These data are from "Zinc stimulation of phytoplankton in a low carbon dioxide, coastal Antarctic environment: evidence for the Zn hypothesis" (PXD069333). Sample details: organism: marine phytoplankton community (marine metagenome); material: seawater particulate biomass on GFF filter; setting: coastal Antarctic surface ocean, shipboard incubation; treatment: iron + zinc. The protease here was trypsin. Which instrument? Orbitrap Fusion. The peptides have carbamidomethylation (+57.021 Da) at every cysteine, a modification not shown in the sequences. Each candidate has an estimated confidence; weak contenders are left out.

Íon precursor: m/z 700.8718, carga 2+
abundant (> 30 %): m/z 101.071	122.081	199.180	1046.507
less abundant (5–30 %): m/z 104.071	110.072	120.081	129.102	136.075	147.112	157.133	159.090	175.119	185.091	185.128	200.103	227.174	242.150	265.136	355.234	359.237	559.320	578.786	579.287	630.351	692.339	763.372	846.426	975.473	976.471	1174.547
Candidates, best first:
  LLQAESEAAEAIR [near certain, 99%]
Mods: none
Molecular formula: C59H101N17O22
Calculated monoisotopic mass: 1399.7307 Da
Precursor mass error: -1.2 ppm
Matched intensity: 58%
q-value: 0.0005
Peak annotations: [(101.071, "immonium Q"), (157.133, "int AI-CO"), (175.119, "y1"), (185.128, "int AI"), (199.180, "a2"), (200.103, "int QA"), (227.174, "b2"), (242.150, "int LQ"), (355.234, "b3"), (359.237, "y3"), (559.320, "y5"), (578.786, "y11-H2O 2+"), (579.287, "y11-NH3 2+"), (630.351, "y6"), (846.426, "y8"), (975.473, "y9"), (1046.507, "y10"), (1174.547, "y11")]